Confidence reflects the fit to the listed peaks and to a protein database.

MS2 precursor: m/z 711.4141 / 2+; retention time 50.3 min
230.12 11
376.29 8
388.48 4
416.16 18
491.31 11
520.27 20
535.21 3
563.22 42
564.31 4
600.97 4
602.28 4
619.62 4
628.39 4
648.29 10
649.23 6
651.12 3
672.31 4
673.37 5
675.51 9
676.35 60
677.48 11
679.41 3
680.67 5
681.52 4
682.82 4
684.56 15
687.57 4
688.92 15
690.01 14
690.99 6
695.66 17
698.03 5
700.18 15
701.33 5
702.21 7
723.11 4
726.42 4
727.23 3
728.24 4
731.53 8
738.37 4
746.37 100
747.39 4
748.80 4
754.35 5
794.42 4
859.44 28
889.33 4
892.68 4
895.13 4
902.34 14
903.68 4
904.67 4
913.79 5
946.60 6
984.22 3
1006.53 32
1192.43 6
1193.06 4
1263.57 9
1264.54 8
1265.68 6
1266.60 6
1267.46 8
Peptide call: [+229.1629]-WFLPEGSK[+229.1629] [high, 99%]
Modifications: a TMT 6/10/11-plex tag on the N-terminus and a TMT 6/10/11-plex tag on K8; Chemical formula: C63[13C]8H106N12[15N]2O16; Monoisotopic mass: 1420.8120 Da; Mass error: +1.1 ppm; Cleavages seen: 5 of 7; Source protein: Nicotinate-nucleotide pyrophosphorylase [carboxylating] (Qprt, Q91X91); Protein positions: 73-80; Measured neutral mass: 1420.814 Da; Termini: one end was not made by the enzyme; Order not shown by the fragments: P4-E5, G6-S7
Fragment matches:
| m/z | ion |
|---|---|
| 376.29 | y1 |
| 416.16 | b1 |
| 520.27 | y3 |
| 535.21 | a2 |
| 563.22 | b2 |
| 564.31 | b2 isotope |
| 648.29 | a3 |
| 676.35 | b3 |
| 677.48 | b3 isotope |
| 746.37 | y5 |
| 747.39 | y5 isotope |
| 859.44 | y6 |
| 902.34 | b5 |
| 1006.53 | y7 |

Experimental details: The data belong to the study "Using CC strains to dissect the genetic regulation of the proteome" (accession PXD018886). Biological source: Mus musculus. Conditions of this sample: material: liver; strain: Collaborative Cross inbred strains (mixed); mixed: 10 Collaborative Cross mice of both sexes plus pooled reference channel. The protease used was trypsin. Note that the data were acquired on Orbitrap Fusion Lumos with CID fragmentation. Fragment tolerance: 0.5 m/z.